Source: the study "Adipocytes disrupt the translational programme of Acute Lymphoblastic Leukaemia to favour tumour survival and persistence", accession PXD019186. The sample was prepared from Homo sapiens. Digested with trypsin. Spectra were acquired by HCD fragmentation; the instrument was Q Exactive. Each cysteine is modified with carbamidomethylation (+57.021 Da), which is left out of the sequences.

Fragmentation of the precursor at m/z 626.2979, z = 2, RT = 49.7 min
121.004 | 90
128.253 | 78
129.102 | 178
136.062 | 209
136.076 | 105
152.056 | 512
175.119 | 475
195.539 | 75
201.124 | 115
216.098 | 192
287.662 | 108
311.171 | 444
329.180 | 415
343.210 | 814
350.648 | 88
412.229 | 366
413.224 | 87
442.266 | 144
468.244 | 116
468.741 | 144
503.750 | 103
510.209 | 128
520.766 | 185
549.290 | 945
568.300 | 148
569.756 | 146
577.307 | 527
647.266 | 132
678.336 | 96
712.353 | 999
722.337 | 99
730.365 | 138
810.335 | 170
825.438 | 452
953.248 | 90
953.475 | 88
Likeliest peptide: LSQLYHS(ph)PAR - 0.99
Mods: phosphorylation on S7
Mass error: +0.3 ppm
Matched intensity: 74%
Bond coverage: 8 of 9
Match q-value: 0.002
Neutral mass: 1250.581 Da
Cleavage: one end was not made by the enzyme
Stretches of unproven order: P8-A9
Fragment assignments: 136.076 is imm(Y), 175.119 is y1, 201.124 is b2, 216.098 is internal SQ, 311.171 is b3-H2O, 329.180 is b3, 343.210 is y3, 412.229 is y4-H3PO4, 413.224 is y7-H3PO4 2+, 442.266 is b4, 510.209 is y4, 520.766 is y9-H3PO4 2+, 549.290 is y5-H3PO4, 569.756 is y9 2+, 577.307 is precursor-H3PO4 2+, 647.266 is y5, 712.353 is y6-H3PO4, 810.335 is y6, 825.438 is y7-H3PO4